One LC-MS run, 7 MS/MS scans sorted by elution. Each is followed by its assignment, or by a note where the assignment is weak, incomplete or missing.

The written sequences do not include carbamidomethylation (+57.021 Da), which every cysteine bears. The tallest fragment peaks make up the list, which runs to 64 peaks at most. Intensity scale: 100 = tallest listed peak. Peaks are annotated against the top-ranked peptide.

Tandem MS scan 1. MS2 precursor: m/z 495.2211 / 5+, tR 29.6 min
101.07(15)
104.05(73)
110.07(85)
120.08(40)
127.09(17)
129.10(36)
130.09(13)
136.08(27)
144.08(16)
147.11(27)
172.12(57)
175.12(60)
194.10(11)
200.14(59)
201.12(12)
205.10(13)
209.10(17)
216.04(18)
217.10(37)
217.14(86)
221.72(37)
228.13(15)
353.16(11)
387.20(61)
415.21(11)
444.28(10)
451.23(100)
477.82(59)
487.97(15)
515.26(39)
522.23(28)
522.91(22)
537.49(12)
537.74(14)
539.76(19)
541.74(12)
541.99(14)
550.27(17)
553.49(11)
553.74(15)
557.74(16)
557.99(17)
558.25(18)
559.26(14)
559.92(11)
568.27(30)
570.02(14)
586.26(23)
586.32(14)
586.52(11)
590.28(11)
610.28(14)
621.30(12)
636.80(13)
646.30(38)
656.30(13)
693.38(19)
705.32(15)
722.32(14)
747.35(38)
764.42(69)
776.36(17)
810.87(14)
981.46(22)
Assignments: imm. Q (101.07), imm. M (104.05), imm. H (110.07), imm. Y (136.08), y1 (175.12), y3^2 (194.10), a2 (217.14), y3 (387.20), y4 (515.26), y9^2 (539.76), y10-18^2 (559.26), y10^2 (568.27), y16^3 (610.28), y11^2 (636.80), y5 (646.30), y6 (747.35), y14^2 (810.87), y8 (981.46)
What it could be:
1. MIDM(+15.99)HAHYNAHGPPHTMQPDR (0.60)
2. M(+15.99)IDMHAHYNAHGPPHTMQPDR (0.40)
Source protein: Sickle tail protein homolog (KIAA1217, Q5T5P2)

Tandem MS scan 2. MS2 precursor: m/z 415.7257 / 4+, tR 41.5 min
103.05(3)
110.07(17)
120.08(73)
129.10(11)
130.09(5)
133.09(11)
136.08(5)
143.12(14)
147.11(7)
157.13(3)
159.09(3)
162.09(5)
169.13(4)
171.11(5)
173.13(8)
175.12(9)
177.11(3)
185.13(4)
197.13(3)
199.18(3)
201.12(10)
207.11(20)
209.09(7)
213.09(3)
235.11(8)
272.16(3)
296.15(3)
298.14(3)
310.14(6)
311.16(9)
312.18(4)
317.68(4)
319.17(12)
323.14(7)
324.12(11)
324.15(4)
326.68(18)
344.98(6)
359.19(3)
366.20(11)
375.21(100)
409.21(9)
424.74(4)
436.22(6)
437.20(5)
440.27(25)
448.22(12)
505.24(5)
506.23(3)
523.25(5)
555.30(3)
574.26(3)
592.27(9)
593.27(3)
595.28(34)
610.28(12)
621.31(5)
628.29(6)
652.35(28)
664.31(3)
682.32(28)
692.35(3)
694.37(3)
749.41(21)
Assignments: imm. H (110.07), y1-18 (129.10), y1-17 (130.09), AV-28 internal (143.12), y1 (147.11), IA-28 internal (157.13), VP-28 internal (169.13), AV internal (171.11), LS-28 internal (173.13), IA internal (185.13), VP internal (197.13), LS internal (201.12), b2-17 (209.09), PD internal (213.09), SIA internal (272.16), PPD internal (310.14), y5-18^2 (317.68), b3-18 (323.14), b3-17 (324.12), y5^2 (326.68), y6-18^2 (366.20), y6^2 (375.21), VPPD internal (409.21), y7^2 (424.74), b4-18 (436.22), b4-17 (437.20), y3 (440.27), b5-18 (523.25), y4 (555.30), b6-18 (610.28), b6 (628.29), y5 (652.35), y6 (749.41)
What it could be:
1. QPDLSSIAVPPDHRK (0.99)
Formula: C72H118N22O23 | Bonds covered: 7 of 14 | Source protein: Alpha-1,3-mannosyl-glycoprotein 2-beta-N-acetylglucosaminyltransferase (MGAT1, P26572)

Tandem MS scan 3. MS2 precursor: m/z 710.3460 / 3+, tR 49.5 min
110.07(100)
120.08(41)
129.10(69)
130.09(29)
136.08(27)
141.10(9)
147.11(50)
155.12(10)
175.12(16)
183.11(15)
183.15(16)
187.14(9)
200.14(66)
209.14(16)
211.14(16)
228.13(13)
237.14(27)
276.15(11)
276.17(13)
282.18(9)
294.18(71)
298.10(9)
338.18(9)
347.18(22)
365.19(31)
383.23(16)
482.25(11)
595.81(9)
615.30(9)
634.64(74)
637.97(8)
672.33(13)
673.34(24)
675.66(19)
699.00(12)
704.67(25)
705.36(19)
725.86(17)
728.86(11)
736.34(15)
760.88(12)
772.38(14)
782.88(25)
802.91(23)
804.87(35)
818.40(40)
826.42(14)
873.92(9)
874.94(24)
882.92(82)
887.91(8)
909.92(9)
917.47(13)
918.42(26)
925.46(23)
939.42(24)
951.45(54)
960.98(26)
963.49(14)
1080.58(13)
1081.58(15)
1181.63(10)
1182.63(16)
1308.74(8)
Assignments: imm. H (110.07), imm. F (120.08), y1-18 (129.10), y1-17 (130.09), imm. Y (136.08), y1 (147.11), PL-28 internal (183.15), a2 (200.14), PL internal (211.14), b2 (228.13), y2-18 (276.17), y2 (294.18), HC internal (298.10), b3-18 (347.18), b3 (365.19), b10^2 (595.81), y15^3 (634.64), y16^3 (672.33), precursor-17^3 (704.67), b12^2 (728.86), b13^2 (772.38), y13^2 (802.91), y14-18^2 (873.92), y14^2 (882.92), b15-17^2 (909.92), b15^2 (918.42), y7 (939.42), y15^2 (951.45)
What it could be:
1. NLHCALRPLDHESYEFK (0.99)
Formula: C94H141N27O28S | Bonds covered: 9 of 16 | Source protein: Poly [ADP-ribose] polymerase 2 (PARP2, Q9UGN5)

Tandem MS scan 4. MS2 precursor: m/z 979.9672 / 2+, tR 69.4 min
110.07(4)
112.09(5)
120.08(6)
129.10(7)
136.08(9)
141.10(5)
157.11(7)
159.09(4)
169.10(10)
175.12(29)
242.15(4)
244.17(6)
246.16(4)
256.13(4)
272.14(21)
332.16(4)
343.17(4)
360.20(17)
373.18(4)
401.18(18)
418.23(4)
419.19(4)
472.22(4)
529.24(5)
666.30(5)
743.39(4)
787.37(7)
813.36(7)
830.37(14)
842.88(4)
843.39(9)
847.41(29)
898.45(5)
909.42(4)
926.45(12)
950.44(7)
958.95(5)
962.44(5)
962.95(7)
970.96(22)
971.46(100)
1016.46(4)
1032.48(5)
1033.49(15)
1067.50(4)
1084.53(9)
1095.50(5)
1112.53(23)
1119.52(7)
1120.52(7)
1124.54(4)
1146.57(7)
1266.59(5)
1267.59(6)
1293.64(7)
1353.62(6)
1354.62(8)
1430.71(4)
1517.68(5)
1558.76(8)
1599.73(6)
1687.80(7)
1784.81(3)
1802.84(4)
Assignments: imm. H (110.07), imm. R-17 (112.09), imm. F (120.08), y1-18 (157.11), imm. W (159.09), y1 (175.12), y2 (246.16), b2 (272.14), y3-17 (343.17), y3 (360.20), a3 (373.18), b3 (401.18), b4 (472.22), b5 (529.24), b6 (666.30), b7 (813.36), y8-17 (830.37), y8 (847.41), a8 (898.45), b8-17 (909.42), b8 (926.45), precursor-18^2 (970.96), precursor-17^2 (971.46), y9-17 (1016.46), y9 (1033.49), a9 (1084.53), b9-17 (1095.50), b9 (1112.53), y10 (1146.57), b11 (1266.59), b11+i (1267.59), y11 (1293.64), y12 (1430.71), y14 (1558.76), b14 (1599.73), y15 (1687.80), b16 (1784.81), y16 (1802.84)
What it could be:
1. RDEAGHFLWPGFGENAR (0.99)
Formula: C88H123N27O25 | Bonds covered: 13 of 16 | Source protein: Phosphoenolpyruvate carboxykinase [GTP], mitochondrial (PCK2, Q16822)

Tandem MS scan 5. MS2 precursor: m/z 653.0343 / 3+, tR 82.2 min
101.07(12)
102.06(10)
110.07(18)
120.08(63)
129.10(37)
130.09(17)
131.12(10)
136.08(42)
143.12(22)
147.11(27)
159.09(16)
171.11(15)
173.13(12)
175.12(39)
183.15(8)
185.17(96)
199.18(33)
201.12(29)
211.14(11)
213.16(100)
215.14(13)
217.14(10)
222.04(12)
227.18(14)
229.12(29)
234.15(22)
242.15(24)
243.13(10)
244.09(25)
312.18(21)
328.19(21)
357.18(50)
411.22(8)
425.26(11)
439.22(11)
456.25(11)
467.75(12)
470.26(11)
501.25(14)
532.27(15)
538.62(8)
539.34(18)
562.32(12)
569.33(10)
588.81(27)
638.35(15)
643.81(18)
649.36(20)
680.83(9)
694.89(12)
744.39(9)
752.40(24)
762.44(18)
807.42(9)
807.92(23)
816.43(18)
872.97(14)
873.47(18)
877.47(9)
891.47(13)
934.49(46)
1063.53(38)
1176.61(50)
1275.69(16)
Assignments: imm. Q (101.07), imm. E (102.06), imm. H (110.07), LS-28 internal (173.13), y1 (175.12), a2 (185.17), LI-28 internal (199.18), LS internal (201.12), b2 (213.16), LE-28 internal (215.14), LI internal (227.18), DL internal (229.12), IQ internal (242.15), LE internal (243.13), QD internal (244.09), y2 (312.18), DLV internal (328.19), IQD internal (357.18), y3 (425.26), QDLV internal (456.25), y8^2 (467.75), LIQD internal (470.26), y9^2 (532.27), y4 (562.32), b5 (569.33), y10^2 (588.81), y11^2 (638.35), y5 (649.36), y12^2 (694.89), y13^2 (752.40), y6 (762.44), y14-18^2 (807.42), y14-17^2 (807.92), y14^2 (816.43), y15^2 (872.97), y15^2+i (873.47), y7 (877.47), y8 (934.49), y9 (1063.53), y10 (1176.61), y11 (1275.69)
What it could be:
1. VLIQDLVLEGDLSHIHR (0.99)
Formula: C87H145N25O26 | Bonds covered: 15 of 16 | Source protein: Protection of telomeres protein 1 (POT1, Q9NUX5)

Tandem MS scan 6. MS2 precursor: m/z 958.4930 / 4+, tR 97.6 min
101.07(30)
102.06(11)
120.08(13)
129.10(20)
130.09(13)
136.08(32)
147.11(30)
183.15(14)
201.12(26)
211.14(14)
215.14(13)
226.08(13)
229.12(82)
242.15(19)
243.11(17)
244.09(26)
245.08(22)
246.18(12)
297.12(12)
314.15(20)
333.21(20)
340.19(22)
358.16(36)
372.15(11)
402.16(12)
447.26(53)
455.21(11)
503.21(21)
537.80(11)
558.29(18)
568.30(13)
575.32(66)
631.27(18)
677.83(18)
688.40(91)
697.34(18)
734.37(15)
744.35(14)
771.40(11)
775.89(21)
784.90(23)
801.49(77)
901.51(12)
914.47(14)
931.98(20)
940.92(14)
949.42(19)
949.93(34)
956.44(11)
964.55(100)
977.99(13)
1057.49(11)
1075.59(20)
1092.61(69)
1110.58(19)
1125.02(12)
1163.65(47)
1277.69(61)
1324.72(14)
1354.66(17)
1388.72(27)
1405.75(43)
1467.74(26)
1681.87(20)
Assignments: imm. Q (101.07), imm. E (102.06), y1-18 (129.10), y1-17 (130.09), imm. Y (136.08), y1 (147.11), PL-28 internal (183.15), a2 (201.12), PL internal (211.14), IT internal (215.14), b2 (229.12), QI internal (242.15), QN internal (243.11), QD internal (244.09), DE internal (245.08), y2 (246.18), QNA internal (314.15), y3 (333.21), EPL internal (340.19), b3 (358.16), QDQ internal (372.15), GTQD internal (402.16), y4 (447.26), b4 (455.21), y9-18^2 (537.80), y5-17 (558.29), b5 (568.30), y5 (575.32), b12^2 (677.83), y6 (688.40), b6 (697.34), b13^2 (734.37), b14-18^2 (775.89), b14^2 (784.90), y7 (801.49), y8 (964.55), y9-17 (1075.59), y9 (1092.61), y10 (1163.65), y11 (1277.69), b12 (1354.66), y12-17 (1388.72), y12 (1405.75), b13 (1467.74), b15 (1681.87)
What it could be:
1. IDEPLEGSEDRIITITGTQDQIQNAQYLLQNSVK isolated at M+1 (0.90)
Formula: C164H269N45O60 | Bonds covered: 21 of 33 | Source protein: Heterogeneous nuclear ribonucleoprotein K (HNRNPK, P61978)

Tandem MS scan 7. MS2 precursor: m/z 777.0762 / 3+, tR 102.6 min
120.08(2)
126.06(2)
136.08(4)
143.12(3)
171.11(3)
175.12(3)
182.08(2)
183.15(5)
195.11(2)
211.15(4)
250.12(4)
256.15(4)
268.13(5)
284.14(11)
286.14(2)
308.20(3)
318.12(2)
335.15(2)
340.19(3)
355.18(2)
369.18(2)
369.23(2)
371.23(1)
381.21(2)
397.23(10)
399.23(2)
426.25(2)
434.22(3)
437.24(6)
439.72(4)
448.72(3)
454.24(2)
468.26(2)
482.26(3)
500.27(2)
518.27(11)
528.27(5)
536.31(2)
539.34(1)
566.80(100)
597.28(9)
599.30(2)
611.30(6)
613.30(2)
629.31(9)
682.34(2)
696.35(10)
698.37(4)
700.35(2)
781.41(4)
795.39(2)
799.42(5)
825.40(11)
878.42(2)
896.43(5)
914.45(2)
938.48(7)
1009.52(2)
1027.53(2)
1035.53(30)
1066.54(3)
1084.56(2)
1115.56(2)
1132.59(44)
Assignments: imm. Y (136.08), a2 (143.12), b2 (171.11), y1 (175.12), LP-28 internal (183.15), PP internal (195.11), LP internal (211.15), PW-28 internal (256.15), TPS-18 internal (268.13), PW internal (284.14), TPS internal (286.14), LPP internal (308.20), y2-17 (318.12), y2 (335.15), PLE internal (340.19), APW internal (355.18), PWI internal (397.23), PSTL internal (399.23), a4 (426.25), y3 (434.22), PPLE internal (437.24), b4 (454.24), APWI internal (468.26), y8^2 (518.27), PWIM internal (528.27), PPLEV internal (536.31), y9^2 (566.80), y4 (597.28), PWIMT internal (629.31), y5 (696.35), b6 (698.37), b7-18 (781.41), b7 (799.42), y6 (825.40), y7 (938.48), y8 (1035.53), b10-18 (1066.54), b10 (1084.56), y9 (1132.59)
What it could be:
1. VAPWIMTPSTLPPLEVYVCR (0.99)
Formula: C108H169N25O28S2 | Bonds covered: 14 of 19 | Source protein: Protein-arginine deiminase type-3 (PADI3, Q9ULW8)

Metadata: The sample was taken from Homo sapiens. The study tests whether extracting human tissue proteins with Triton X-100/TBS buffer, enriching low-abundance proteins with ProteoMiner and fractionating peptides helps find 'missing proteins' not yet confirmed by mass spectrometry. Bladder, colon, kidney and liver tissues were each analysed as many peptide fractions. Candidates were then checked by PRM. Sample conditions: material: bladder tissue; method: LC-MS/MS, Q Exactive HF. Digest: trypsin. Tandem mass spectra were obtained by HCD.